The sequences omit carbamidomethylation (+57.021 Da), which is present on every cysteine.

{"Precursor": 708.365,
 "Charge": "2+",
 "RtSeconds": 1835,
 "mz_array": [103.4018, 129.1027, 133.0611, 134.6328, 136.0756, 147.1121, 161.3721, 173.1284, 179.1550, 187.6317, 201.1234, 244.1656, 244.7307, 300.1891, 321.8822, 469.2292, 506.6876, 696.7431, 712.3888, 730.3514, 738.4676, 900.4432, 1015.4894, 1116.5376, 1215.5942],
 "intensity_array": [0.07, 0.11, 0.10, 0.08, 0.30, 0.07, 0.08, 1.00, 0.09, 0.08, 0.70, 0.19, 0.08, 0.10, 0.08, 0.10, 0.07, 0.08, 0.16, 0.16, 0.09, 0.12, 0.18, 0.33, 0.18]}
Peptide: SIVTDSTPLEEPK
Estimated confidence: almost certain
Also possible: n/a
Chemical formula: C61H102N14O24; Calculated mass: 1414.7191 Da; Share of listed intensity explained: 68%; Bonds covered: 6 of 12; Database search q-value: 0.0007; Observed mass: 1414.715 Da; Termini: one end was not made by the enzyme
Annotation: 173.1284 -> a2; 201.1234 -> b2; 1116.5376 -> y10; 244.1656 -> y2; 1015.4894 -> y9; 1215.5942 -> y11; 712.3888 -> y6; 129.1027 -> y1-H2O; 300.1891 -> b3; 469.2292 -> internal-PLEE; 147.1121 -> y1

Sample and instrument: Enzymatic digestion was performed using trypsin. Mass spectrometer: Q Exactive HF. Fragmentation method: HCD.